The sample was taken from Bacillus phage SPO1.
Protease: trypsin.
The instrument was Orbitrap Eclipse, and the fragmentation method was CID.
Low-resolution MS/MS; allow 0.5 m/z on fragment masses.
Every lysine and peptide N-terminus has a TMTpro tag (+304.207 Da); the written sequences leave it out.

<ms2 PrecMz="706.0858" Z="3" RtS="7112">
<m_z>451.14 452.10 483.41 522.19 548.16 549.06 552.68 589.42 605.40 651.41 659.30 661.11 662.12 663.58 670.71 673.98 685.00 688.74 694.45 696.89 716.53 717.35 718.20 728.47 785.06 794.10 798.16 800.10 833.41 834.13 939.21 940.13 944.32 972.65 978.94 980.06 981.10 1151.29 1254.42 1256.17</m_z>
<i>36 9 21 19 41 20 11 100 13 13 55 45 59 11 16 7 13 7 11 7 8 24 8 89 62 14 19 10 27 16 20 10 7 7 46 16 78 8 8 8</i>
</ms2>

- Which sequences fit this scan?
  DKLPDYDLPK
How sure: 99%

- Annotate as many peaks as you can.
  b5^2 589.42
b7^2 728.47
b8^2 785.06
y3 661.11
y2 548.16
y1 451.14
b9^2 833.41
b3^2 483.41
y5 939.21
y2 13C 549.06
b6^2 670.71
y5 13C 940.13
y1 13C 452.10
y7 1151.29

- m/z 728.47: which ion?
  m/z 728.47 = b7^2; the first 7 residues (DKLPDYD), charge 2+.

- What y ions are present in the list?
  y1, y2, y3, y5 and y7.